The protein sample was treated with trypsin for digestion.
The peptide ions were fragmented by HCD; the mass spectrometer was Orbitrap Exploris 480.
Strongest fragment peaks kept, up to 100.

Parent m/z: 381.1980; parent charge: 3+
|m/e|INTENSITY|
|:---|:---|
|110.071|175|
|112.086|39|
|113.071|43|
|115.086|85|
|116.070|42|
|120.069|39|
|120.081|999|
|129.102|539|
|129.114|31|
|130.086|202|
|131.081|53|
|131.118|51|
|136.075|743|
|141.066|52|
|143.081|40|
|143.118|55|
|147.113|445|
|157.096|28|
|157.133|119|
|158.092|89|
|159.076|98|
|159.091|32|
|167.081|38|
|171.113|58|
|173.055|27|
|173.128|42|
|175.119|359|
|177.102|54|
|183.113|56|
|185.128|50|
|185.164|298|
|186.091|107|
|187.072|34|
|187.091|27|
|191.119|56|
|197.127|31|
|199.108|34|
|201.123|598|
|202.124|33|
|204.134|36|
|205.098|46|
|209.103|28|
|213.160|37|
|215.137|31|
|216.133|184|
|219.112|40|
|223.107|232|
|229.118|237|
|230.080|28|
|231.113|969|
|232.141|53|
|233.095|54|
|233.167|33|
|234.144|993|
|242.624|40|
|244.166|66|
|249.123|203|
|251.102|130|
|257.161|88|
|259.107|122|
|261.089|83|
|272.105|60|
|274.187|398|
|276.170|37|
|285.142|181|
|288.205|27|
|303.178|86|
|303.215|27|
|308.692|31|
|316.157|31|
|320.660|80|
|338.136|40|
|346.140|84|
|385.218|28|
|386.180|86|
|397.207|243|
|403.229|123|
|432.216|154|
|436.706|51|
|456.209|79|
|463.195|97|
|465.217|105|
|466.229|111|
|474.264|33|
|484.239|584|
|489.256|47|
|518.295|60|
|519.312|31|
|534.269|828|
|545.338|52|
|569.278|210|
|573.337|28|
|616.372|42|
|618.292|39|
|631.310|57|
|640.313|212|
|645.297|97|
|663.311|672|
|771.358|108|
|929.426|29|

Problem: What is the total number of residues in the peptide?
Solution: 11 residues in total.

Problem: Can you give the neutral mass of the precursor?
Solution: Computed: 1140.572 Da. Method: (m/z − 1.00728) × 3.

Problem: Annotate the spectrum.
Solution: 175.119 -> y1+ | 232.141 -> y2+ | 303.178 -> y3+ | 432.216 -> y4+ | 569.278 -> y5+ | 285.142 -> y5++ | 640.313 -> y6+ | 320.660 -> y6++ | 771.358 -> y7+ | 386.180 -> y7++ | 436.706 -> y8++ | 929.426 -> y9+ | 465.217 -> y9++ | 213.160 -> b2+ | 484.239 -> b10++ | 158.092 -> y1-NH3+ | 456.209 -> y9-H2O++ | 185.164 -> a2+ | 110.071 -> immonium H | 112.086 -> immonium R-NH3 | 129.114 -> immonium R

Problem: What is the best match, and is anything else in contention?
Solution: {"VLGTMAHEAGR": 0.99}

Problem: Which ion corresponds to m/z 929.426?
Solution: Peak at m/z 929.426, assigned y9+: the last 9 residues (GTMAHEAGR), charge 1+.

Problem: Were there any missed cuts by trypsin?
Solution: Missed sites: 0.

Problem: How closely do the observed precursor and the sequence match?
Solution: That is an error of +1.0 ppm, since the calculated m/z is 381.1976.